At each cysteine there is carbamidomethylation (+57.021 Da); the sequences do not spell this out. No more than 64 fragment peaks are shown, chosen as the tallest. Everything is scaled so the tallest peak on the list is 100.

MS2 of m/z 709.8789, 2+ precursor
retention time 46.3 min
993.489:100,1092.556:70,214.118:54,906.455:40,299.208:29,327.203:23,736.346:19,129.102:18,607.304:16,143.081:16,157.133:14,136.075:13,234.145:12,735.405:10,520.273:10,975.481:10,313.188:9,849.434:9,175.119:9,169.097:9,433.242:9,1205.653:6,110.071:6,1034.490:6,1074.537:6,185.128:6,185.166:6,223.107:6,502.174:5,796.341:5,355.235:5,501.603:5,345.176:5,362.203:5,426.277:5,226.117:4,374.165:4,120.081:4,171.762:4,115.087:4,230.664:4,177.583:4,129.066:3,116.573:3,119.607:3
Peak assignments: 234.145 = y2 +SK | 362.203 = y3 +Q | 433.242 = y4 +A | 520.273 = y5 +S | 607.304 = y6 +S | 736.346 = y7 +E | 849.434 = y8 +L | 906.455 = y9 +G | 993.489 = y10 +S | 1092.556 = y11 +V | 143.081 = b2 +AA | 214.118 = b3 +A | 327.203 = b4 +I | 426.277 = b5 +V | 129.102 = y1-H2O | 345.176 = y3-NH3 | 975.481 = y10-H2O | 1074.537 = y11-H2O | 115.087 = a2 | 299.208 = a4 | 157.133 = internal AI-CO | 185.128 = internal AI | 355.235 = internal AAIV | 374.165 = internal SSAQ
Peptide matches:
1) AAAIVSGLESSAQSK (0.99)
Protein: MCM2/3/5 family protein (TGME49_216730, S8GB78)
Taxon: Toxoplasma gondii
Residues whose order the peaks leave open: S14-K15

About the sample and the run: This one is from Toxoplasma gondii ME49. Experimental condition: strain: ME49; extract: in-gel tryptic digest. Digestion was done with trypsin. MS instrument: Orbitrap Eclipse.